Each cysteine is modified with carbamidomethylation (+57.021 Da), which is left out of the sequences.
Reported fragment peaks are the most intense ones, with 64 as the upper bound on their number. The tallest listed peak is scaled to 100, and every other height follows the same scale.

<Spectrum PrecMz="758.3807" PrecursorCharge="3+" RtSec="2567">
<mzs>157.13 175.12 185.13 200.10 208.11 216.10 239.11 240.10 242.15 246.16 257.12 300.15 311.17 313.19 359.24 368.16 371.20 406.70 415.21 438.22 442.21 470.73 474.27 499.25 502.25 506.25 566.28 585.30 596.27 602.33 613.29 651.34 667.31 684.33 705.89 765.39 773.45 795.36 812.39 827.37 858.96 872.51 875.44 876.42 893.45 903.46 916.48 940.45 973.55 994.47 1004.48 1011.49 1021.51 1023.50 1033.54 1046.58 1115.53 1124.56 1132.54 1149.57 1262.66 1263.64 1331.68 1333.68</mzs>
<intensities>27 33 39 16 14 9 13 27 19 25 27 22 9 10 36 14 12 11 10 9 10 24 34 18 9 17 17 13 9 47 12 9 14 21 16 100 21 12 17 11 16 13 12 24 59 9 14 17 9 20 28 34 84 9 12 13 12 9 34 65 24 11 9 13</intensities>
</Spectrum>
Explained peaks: y1 175.12, y2 246.16, y3 359.24, y4 474.27, y5 602.33, y6 765.39, y7 893.45, y8 1021.51, y9 1149.57, y10 1262.66, y11 1333.68, b2 185.13, b3 300.15, b4 371.20, b5 499.25, b6 613.29, b7 684.33, b8 812.39, b9 940.45, b10 1011.49, b11 1124.56, y5-NH3 585.30, y7-H2O 875.44, y7-NH3 876.42, y7-H2O^2 438.22, y8-NH3 1004.48, y8-H2O^2 502.25, y9-NH3 1132.54, y9-H2O^2 566.28, b6-NH3 596.27, b7-NH3 667.31, b8-NH3 795.36, b10-NH3 994.47, a2 157.13, int(AQ) 200.10, int(LQ) 242.15, int(QQ) 257.12, int(QAL) 313.19, int(QNAQ) 442.21
Match: LADAQNAQQALQQQYQDLAR
Reliability: 0.99
Mods: none; Molecular formula: C95H153N31O34; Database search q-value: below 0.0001; Precursor neutral mass: 2272.120 Da; Order not fixed by the main ion series: L1-A2

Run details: Derived from Burkholderia sp. H5.7(2011). Conditions of this sample: strain: SRS-46; genome: SAMN08567954; material: cells; treatment: untreated (no uranium); dose: 0 µM uranium; time: 1 day; medium: 4 M medium with 0.04% yeast extract. Protease used: trypsin. For these measurements the instrument was Q Exactive.